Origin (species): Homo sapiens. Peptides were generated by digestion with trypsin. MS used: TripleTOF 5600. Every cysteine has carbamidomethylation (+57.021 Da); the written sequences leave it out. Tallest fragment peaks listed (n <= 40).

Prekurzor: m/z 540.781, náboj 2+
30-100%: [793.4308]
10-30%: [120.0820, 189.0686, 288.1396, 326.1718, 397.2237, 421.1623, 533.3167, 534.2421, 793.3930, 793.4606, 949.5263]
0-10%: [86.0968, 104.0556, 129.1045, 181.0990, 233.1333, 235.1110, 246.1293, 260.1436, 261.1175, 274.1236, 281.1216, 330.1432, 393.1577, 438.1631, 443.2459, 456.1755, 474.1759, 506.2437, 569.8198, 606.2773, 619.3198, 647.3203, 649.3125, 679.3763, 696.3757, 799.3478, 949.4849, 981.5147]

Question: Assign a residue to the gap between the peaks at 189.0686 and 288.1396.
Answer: Between the peaks lies a gap of 99.0710, matching valine (V), for which the residue mass is 99.0684.

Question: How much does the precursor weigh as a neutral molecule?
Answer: Subtract 1.00728 from the m/z and multiply the result by 2: 1079.547 Da.

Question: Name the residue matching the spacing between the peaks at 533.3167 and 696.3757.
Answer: For a gap of 163.0590, the match is tyrosine (Y), with residue mass 163.0633.

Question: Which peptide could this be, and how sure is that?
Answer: MGVPYCIIK (99%)

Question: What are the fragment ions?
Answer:
mz,ion
533.32,y4+
696.38,y5+
793.43,y6+
397.22,y6++
949.53,y8+
189.07,b2+
288.14,b3+
129.10,y1-H2O+
260.14,a3+
246.13,internal CI-CO
274.12,internal CI
534.24,internal PYCI
86.10,imm L/I
104.06,imm M